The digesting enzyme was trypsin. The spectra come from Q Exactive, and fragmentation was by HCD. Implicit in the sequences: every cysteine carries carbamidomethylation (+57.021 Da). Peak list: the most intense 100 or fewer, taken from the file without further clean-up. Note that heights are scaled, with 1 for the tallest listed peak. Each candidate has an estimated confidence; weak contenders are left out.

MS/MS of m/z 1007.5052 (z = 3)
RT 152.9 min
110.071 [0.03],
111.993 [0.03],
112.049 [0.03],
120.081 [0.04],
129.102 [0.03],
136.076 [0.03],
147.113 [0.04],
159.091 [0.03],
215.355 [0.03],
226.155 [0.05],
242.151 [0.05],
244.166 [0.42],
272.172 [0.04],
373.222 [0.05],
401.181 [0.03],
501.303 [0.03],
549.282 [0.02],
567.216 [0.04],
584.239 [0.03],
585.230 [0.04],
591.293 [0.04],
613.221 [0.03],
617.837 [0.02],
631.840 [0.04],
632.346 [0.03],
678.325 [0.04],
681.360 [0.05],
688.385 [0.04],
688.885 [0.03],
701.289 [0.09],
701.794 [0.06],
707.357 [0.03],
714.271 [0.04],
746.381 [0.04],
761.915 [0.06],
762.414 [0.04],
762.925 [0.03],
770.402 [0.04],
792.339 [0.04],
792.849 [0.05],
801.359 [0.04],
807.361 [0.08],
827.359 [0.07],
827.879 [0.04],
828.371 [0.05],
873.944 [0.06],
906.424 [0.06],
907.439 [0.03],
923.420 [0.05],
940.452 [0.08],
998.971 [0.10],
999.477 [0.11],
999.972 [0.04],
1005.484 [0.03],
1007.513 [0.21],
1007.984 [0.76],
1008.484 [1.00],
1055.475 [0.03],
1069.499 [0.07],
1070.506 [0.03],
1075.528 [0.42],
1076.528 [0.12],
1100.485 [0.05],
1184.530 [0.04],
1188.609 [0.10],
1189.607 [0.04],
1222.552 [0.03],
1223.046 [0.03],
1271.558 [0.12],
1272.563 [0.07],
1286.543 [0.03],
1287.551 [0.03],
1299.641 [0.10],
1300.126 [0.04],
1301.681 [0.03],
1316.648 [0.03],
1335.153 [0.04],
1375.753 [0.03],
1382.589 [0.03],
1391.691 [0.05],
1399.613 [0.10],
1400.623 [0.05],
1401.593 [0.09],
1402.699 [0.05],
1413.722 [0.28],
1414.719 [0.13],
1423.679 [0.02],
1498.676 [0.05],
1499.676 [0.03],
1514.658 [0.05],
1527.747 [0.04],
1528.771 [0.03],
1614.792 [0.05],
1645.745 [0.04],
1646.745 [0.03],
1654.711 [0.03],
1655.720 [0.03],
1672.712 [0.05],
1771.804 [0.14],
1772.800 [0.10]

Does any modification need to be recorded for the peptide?
No modification to report.

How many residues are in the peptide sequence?
25 residues.

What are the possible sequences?
LTHTDLKPENILFVQSDYVEEYNPR - secure

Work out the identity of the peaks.
272.172 y2 | 549.282 y4 | 678.325 y5 | 807.361 y6 | 906.424 y7 | 1069.499 y8 | 1184.530 y9 | 1271.558 y10 | 1399.613 y11 | 1498.676 y12 | 1645.745 y13 | 1335.153 y22^2+ | 681.360 b6 | 631.840 b11^2+ | 1375.753 b12 | 688.385 b12^2+ | 761.915 b13^2+ | 1423.679 b24^2+ | 584.239 y9-NH3^2+ | 1382.589 y11-NH3 | 110.071 immonium H | 120.081 immonium F | 136.076 immonium Y | 632.346 b11^2+ M+1 | 688.885 b12^2+ M+1 | 762.414 b13^2+ M+1 | 1070.506 y8 M+1 | 1272.563 y10 M+1 | 1400.623 y11 M+1 | 1499.676 y12 M+1 | 1646.745 y13 M+1

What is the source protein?
dual-specificity kinase (CLK1, A0A8V1A7H8, Gallus gallus), residues 304 to 328.

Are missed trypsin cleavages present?
Count: 0.